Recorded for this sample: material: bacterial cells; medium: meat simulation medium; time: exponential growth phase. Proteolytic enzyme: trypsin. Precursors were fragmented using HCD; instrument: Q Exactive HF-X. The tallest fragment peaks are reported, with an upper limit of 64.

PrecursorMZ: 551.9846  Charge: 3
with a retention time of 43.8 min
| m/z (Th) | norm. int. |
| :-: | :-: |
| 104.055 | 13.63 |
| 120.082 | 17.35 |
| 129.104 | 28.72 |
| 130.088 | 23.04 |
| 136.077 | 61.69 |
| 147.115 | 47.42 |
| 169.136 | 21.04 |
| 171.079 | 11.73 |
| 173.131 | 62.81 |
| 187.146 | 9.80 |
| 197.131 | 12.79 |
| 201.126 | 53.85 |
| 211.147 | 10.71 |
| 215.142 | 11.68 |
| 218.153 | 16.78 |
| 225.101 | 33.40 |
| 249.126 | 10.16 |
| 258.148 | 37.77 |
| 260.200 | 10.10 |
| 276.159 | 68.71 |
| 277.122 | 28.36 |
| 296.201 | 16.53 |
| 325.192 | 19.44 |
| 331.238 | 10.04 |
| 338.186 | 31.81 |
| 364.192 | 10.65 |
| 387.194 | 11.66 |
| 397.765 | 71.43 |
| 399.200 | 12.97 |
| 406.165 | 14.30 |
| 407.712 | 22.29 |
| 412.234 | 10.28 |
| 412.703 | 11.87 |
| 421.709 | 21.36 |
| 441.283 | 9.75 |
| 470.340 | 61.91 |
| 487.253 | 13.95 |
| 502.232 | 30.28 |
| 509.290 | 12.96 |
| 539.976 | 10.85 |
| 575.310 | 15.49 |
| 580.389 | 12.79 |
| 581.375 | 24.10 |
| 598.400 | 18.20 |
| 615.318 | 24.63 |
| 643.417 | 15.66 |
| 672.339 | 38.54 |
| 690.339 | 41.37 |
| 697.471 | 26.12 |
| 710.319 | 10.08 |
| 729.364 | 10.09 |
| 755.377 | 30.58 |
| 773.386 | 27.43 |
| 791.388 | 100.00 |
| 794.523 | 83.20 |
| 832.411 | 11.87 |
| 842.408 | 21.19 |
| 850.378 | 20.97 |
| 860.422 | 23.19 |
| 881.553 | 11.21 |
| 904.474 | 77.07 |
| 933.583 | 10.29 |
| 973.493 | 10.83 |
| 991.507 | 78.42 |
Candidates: {"TRDELGTSPVQPLIK": "99%"}
Explained intensity: 39% | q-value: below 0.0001 | Residues the ladder does not order: T1-E4
Fragment matches:
y1: 147.115
y2: 260.200
y3++: 187.146
y4: 470.340
y5: 598.400
y6: 697.471
y7: 794.523
y7++: 397.765
y8: 881.553
y8++: 441.283
b4: 502.232
b5: 615.318
b6: 672.339
b7: 773.386
b7++: 387.194
b8: 860.422
y1-H2O: 129.104
y1-NH3: 130.088
y5-NH3: 581.375
b7-H2O: 755.377
b8-H2O: 842.408
b8-H2O++: 421.709
int PVQ: 325.192